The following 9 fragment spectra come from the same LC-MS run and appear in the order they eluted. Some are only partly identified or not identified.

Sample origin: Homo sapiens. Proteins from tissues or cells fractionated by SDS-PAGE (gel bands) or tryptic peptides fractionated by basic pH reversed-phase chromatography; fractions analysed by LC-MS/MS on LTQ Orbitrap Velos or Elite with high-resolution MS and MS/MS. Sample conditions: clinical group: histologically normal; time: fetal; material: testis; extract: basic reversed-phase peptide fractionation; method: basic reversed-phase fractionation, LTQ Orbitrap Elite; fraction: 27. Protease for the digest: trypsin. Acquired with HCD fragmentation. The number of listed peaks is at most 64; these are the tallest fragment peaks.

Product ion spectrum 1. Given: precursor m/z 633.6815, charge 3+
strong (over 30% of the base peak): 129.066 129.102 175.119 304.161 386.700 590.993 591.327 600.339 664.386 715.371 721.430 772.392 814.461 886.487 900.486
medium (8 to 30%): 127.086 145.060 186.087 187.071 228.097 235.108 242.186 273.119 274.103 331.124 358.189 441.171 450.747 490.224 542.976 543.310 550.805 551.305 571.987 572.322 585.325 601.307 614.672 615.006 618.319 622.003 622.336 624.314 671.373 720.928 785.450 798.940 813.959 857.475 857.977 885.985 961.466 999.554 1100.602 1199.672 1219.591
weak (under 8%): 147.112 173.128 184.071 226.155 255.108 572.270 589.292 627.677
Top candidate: GAGSGELKVTVKGPKGEER
Estimated confidence: 99%
Calculated monoisotopic mass: 1898.0221 Da | Intensity explained: 71%
Identified fragments: y7 at 772.392; y17^3+ iso1 at 591.327; y17^2+ iso1 at 886.487; y2 at 304.161; y7^2+ at 386.700; y12^2+ at 664.386; y17^3+ at 590.993; y13^2+ iso1 at 721.430; y11^2+ at 600.339; y1 at 175.119; b2 at 129.066; y6 at 715.371; y4 at 490.224; y10^2+ iso1 at 551.305; y10 at 1100.602; y17^2+ at 885.985; y16^3+ iso1 at 572.322; y13^2+ at 720.928; y15^2+ at 813.959; b3 at 186.087; y16^2+ iso1 at 857.977; y10^2+ at 550.805; y18^3+ iso1 at 615.006; y11 at 1199.672; b11 at 999.554; LK internal at 242.186; y6^2+ at 358.189; y18^3+ at 614.672; y16^3+ at 571.987; GSGE internal at 331.124; y5 at 618.319; GE internal at 187.071; b6-18 at 441.171; y16^2+ at 857.475; y14^2+ at 785.450; GS internal at 145.060; b4 at 273.119; SGE internal at 274.103; p-18^3+ at 627.677; b7 at 572.270; PK internal at 226.155; b4-18 at 255.108

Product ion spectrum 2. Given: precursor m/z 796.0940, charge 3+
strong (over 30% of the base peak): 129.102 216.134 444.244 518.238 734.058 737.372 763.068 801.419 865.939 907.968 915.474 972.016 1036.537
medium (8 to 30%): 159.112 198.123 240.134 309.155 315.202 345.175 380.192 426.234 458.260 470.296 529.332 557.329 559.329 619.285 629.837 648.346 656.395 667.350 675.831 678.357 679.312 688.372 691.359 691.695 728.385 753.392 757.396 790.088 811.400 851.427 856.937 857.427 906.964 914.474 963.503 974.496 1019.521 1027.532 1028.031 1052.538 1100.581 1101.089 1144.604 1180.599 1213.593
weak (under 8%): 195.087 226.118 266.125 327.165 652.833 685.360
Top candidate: VSKELVEKSEAVRQDEQQRK
Estimated confidence: 90%
Calculated monoisotopic mass: 2385.2612 Da | Intensity explained: 75%
Identified fragments: y16^2+ at 972.016; y1-18 at 129.102; y17^2+ at 1036.537; y15^2+ at 915.474; y14^2+ at 865.939; y19^3+ at 763.068; b4 at 444.244; SK internal at 216.134; y12^2+ at 737.372; y13^2+ at 801.419; y18^3+ at 734.058; y5 at 688.372; y17^3+ iso1 at 691.695; b4-18 at 426.234; y17-17^2+ at 1028.031; y16-17^2+ at 963.503; b5 at 557.329; y14-17^2+ at 857.427; y18^2+ iso1 at 1101.089; b3 at 315.202; b16^2+ at 914.474; y17-18^2+ at 1027.532; SK-18 internal at 198.123; a2 at 159.112; SKE internal at 345.175; p-18^3+ at 790.088; a5 at 529.332; SKEL internal at 458.260; y15-17^2+ at 906.964; y4 at 559.329; y18^2+ at 1100.581; y17^3+ at 691.359; KELV internal at 470.296; y14-18^2+ at 856.937; b6 at 656.395; SKE-18 internal at 327.165

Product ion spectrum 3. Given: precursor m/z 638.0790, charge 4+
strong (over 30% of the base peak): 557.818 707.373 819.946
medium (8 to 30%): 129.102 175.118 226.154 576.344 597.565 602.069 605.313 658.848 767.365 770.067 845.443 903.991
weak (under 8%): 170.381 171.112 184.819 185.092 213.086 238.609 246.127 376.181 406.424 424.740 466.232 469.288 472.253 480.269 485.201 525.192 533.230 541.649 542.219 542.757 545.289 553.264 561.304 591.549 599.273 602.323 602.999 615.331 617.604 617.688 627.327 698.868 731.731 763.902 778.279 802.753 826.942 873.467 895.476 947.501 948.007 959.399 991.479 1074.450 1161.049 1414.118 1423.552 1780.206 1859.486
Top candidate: (+43.01)-TPDGNKSPAPKPSDLRPGDVSSKR
Estimated confidence: 99%
Calculated monoisotopic mass: 2548.2994 Da | Intensity explained: 62%
Identified fragments: y13^2+ at 707.373; y10^2+ at 557.818; y15^2+ at 819.946; y17^2+ at 903.991; PK internal at 226.154; y1 at 175.118; y8 at 845.443; y22^3+ at 770.067; y23^4+ at 602.069; y5 at 576.344; y12^2+ at 658.848; y18^2+ iso1 at 948.007; SDLR internal at 472.253; SP internal at 185.092; y23^4+ iso1 at 602.323; y17-17^2+ at 895.476; y18^2+ at 947.501; y21^3+ at 731.731; y11^2+ at 615.331; PDGNKS internal at 599.273; PD internal at 213.086; y17^3+ at 602.999

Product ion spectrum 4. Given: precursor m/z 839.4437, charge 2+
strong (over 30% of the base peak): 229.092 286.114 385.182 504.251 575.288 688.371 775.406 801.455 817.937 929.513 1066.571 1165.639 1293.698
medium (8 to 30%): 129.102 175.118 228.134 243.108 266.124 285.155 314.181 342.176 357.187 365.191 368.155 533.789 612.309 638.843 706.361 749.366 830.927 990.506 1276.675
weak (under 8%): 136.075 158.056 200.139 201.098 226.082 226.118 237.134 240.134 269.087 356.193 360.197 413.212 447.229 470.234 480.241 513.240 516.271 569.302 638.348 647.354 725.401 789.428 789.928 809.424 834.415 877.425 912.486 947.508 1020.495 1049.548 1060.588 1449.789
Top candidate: (+43.01)-GGAGVQVHQLLAGSGGAR
Estimated confidence: 99%
Calculated monoisotopic mass: 1676.8707 Da | Intensity explained: 76%
Identified fragments: y11 at 1066.571; b4 at 286.114; y10 at 929.513; y9 at 801.455; b5 at 385.182; y8 at 688.371; y13 at 1293.698; y12 at 1165.639; y7 at 575.288; b3 at 229.092; y6 at 504.251; y11^2+ at 533.789; y1 at 175.118; p-17^2+ at 830.927; a5 at 357.187; b8 at 749.366; HQ internal at 266.124; GVQ internal at 285.155; y13-17^2+ at 638.843; QVH internal at 365.191; b7 at 612.309; y13-17 at 1276.675; b10 at 990.506; VQ internal at 228.134; b2 at 158.056; y13^2+ at 647.354; y11-17 at 1049.548; y10-17 at 912.486; b9 at 877.425; a3 at 201.098; y4 at 360.197; y17^2+ iso1 at 789.928; y13-18^2+ at 638.348; b6 at 513.240; y15^2+ at 725.401; y15 at 1449.789; AGVQ internal at 356.193; y17^2+ at 789.428; y5 at 447.229; VQ-28 internal at 200.139; VH internal at 237.134

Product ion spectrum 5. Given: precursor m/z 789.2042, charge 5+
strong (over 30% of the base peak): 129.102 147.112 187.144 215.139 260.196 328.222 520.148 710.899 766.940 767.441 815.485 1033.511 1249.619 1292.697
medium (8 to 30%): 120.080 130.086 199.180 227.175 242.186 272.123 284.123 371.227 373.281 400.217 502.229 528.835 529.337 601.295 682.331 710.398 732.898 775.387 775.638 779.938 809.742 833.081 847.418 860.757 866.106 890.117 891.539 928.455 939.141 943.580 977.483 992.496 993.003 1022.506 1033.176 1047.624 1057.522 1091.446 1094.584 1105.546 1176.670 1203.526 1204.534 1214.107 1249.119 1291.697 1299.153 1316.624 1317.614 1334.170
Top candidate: TILLSTTDPADFAVAEALEKYGLEKENPKDYC(+57.02)IAR
Estimated confidence: 90%
Calculated monoisotopic mass: 3940.9768 Da | Intensity explained: 35%
Identified fragments: a2 at 187.144; b2 at 215.139; y27^3+ iso1 at 1033.511; y21^2+ iso1 at 1249.619; b3 at 328.222; DPA internal at 284.123; y27^3+ at 1033.176; y15^2+ at 928.455; y8 at 1022.506; y16^2+ iso1 at 993.003; AEA internal at 272.123; y21^2+ at 1249.119; y22^3+ at 866.106; y21^3+ at 833.081; y5 at 682.331; LEK internal at 371.227; y23^2+ at 1334.170; imm(F) at 120.080; y16^2+ at 992.496; PADFAV internal at 601.295; PADFA internal at 502.229

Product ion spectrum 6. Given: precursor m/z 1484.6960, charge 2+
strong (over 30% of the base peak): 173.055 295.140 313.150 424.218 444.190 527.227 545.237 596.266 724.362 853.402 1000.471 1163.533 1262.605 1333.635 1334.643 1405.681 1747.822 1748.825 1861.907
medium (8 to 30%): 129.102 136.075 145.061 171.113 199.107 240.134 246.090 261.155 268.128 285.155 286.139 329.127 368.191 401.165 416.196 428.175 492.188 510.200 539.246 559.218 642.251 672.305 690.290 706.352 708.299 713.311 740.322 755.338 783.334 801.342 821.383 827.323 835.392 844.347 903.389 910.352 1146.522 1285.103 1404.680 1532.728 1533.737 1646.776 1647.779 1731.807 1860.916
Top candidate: (+43.01)-ELDPTNMTYITNQAAVYFEKGDYNK
Estimated confidence: 99%
Calculated monoisotopic mass: 2967.3597 Da | Intensity explained: 77%
Identified fragments: PTN internal at 313.150; y6 at 724.362; y9 at 1163.533; y5 at 596.266; b1 at 173.055; y8 at 1000.471; PTNM internal at 444.190; PTN-18 internal at 295.140; y15 iso1 at 1748.825; y11 iso1 at 1334.643; y7 at 853.402; y3 at 424.218; PTNMT internal at 545.237; y12 iso1 at 1405.681; y11 at 1333.635; y15 at 1747.822; y10 at 1262.605; b7 at 844.347; NMTY internal at 510.200; y12 at 1404.680; y14 iso1 at 1647.779; y2 at 261.155; PT internal at 199.107; b2 at 286.139; b3 at 401.165; y4 at 539.246; y14 at 1646.776; PTNMTY internal at 708.299; y1-18 at 129.102; AV internal at 171.113; b7-17 at 827.323; imm(Y) at 136.075; NM internal at 246.090; DPTN internal at 428.175; b2-18 at 268.128; y16 at 1860.916; y7-18 at 835.392; y13 iso1 at 1533.737; b6 at 713.311; a1 at 145.061; y13 at 1532.728; y6-18 at 706.352

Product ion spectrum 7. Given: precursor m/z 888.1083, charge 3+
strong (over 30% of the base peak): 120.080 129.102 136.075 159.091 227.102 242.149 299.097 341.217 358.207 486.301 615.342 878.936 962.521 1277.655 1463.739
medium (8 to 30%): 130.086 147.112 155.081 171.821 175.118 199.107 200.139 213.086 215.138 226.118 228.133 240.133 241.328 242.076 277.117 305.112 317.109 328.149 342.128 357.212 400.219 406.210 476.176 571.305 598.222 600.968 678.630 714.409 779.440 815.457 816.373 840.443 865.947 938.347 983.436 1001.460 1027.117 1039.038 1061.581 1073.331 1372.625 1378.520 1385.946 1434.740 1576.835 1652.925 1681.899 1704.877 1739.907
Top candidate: (+43.01)-GGSDPETTGIQIWSEVFTVEKPGGK
Estimated confidence: 99%
Calculated monoisotopic mass: 2661.2922 Da | Intensity explained: 45%
Identified fragments: y4 at 358.207; y1-18 at 129.102; y9 at 962.521; imm(W) at 159.091; y12 at 1277.655; imm(F) at 120.080; y5 at 486.301; y13 at 1463.739; y6 at 615.342; y8 at 815.457; y14 at 1576.835; y1 at 147.112; y1-17 at 130.086; VEK internal at 357.212; y7 at 714.409; y15 at 1704.877; y10 at 1061.581; y19^2+ at 1039.038; DPE internal at 342.128; TGIQ internal at 400.219; PET internal at 328.149

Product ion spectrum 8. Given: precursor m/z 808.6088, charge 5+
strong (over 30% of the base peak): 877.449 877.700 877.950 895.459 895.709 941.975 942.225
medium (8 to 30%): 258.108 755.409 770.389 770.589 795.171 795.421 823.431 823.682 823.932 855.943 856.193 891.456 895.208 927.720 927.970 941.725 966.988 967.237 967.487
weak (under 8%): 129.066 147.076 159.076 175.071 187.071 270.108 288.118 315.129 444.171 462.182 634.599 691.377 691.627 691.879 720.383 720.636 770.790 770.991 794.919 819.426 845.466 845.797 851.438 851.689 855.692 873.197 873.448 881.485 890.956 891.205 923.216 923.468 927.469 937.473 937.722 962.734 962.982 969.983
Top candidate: SSTGEASENGLEDIDRILERIEDSTGLNRPGPAPLSSR
Estimated confidence: 60%
Identified fragments: y17^2+ at 877.449; b3-18 at 258.108; y15^2+ at 755.409; b2 at 175.071; y23^3+ iso1 at 845.797; y9 at 881.485; a2 at 147.076; b4-18 at 315.129; b5-18 at 444.171; y23^3+ at 845.466; b5 at 462.182

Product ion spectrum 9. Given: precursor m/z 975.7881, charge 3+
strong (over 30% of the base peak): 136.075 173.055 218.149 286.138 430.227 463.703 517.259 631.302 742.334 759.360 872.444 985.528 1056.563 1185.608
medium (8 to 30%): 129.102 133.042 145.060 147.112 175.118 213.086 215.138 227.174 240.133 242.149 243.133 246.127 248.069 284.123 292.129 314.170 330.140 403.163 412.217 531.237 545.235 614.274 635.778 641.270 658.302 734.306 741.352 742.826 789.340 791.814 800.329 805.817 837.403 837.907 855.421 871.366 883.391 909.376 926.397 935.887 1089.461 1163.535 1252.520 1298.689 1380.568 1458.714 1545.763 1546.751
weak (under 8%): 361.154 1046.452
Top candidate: (+43.01)-ELEKDMHYYQSC(+57.02)LEAILQNSPDAK
Estimated confidence: 99%
Calculated monoisotopic mass: 2924.3321 Da | Intensity explained: 88%
Identified fragments: y8 at 872.444; y4 at 430.227; b1 at 173.055; y6 at 631.302; y5 at 517.259; imm(Y) at 136.075; y10 at 1056.563; y9 at 985.528; y2 at 218.149; y7 at 759.360; y11 at 1185.608; y7-17 at 742.334; b2 at 286.138; b7^2+ at 463.703; b8^2+ at 545.235; y1-18 at 129.102; LE internal at 243.133; b7 at 926.397; y12 at 1298.689; LEA internal at 314.170; LE-28 internal at 215.138; b8 at 1089.461; SC(+57.02) internal at 248.069; b5 at 658.302; a1 at 145.060; y7-18 at 741.352; y6-17 at 614.274; y1 at 147.112; YQ internal at 292.129; y4-18 at 412.217; y14 at 1545.763; C(+57.02)LE internal at 403.163; PDA internal at 284.123; y15^2+ iso1 at 837.907; b7-17 at 909.376; b9 at 1252.520; b12-17^2+ at 805.817; b11^2+ at 734.306; y8-17 at 855.421; PD internal at 213.086; IL internal at 227.174; b6 at 789.340; imm(C(cam)) at 133.042; y15^2+ at 837.403; QNS internal at 330.140; b5-17 at 641.270; LQ internal at 242.149; y13 at 1458.714; SC(+57.02)L internal at 361.154